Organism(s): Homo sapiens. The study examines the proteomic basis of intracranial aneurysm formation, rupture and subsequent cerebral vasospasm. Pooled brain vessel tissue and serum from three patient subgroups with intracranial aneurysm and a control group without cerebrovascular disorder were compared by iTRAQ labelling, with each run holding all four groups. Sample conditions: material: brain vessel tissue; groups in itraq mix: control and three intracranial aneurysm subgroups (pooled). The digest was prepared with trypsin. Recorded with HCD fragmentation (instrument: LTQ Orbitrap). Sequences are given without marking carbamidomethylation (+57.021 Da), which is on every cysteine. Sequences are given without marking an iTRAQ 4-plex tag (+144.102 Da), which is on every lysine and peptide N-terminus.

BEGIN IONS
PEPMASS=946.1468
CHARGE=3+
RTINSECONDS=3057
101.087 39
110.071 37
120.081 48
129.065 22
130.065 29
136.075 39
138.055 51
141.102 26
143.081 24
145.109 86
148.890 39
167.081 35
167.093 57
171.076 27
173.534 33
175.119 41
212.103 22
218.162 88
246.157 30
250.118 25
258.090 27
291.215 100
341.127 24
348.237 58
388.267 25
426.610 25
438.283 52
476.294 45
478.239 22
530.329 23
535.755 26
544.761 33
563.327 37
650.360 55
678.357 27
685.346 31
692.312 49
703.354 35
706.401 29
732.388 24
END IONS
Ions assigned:
175.12 y1 +R
530.33 y4 +EII
732.39 y11²⁺
246.16 b1 +T
703.35 b5
685.35 b5-H2O
218.16 a1
145.11 tag ion
Sequences that fit:
- TPCTVSCNIPVVSGKECEEIIR, 0.60
- something else, 0.40
Measured neutral mass: 2835.419 Da